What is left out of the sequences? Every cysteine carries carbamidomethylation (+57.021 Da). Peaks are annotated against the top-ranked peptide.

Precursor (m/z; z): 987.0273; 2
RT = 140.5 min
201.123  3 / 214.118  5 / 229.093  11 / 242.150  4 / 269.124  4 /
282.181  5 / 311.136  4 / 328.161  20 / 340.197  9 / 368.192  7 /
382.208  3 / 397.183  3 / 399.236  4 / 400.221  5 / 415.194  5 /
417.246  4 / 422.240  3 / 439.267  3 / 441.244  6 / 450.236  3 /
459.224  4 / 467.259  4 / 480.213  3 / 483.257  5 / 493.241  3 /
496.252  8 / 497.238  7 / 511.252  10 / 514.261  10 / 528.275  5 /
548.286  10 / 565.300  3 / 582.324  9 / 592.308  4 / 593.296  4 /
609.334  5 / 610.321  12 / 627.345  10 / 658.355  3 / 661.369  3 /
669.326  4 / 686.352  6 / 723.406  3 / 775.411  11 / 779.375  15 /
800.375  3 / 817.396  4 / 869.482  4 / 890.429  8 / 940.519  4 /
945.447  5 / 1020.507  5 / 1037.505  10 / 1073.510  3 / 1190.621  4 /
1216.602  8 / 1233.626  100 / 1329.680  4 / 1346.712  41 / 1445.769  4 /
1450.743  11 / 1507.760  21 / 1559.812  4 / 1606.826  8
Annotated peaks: nothing assigned
Peptide: unidentified
Precursor neutral mass: 1972.040 Da

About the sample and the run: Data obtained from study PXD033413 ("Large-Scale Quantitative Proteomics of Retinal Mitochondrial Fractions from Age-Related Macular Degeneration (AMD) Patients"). The sample was taken from Homo sapiens. Digestion was done with trypsin. The peptides were measured on Orbitrap Fusion Lumos.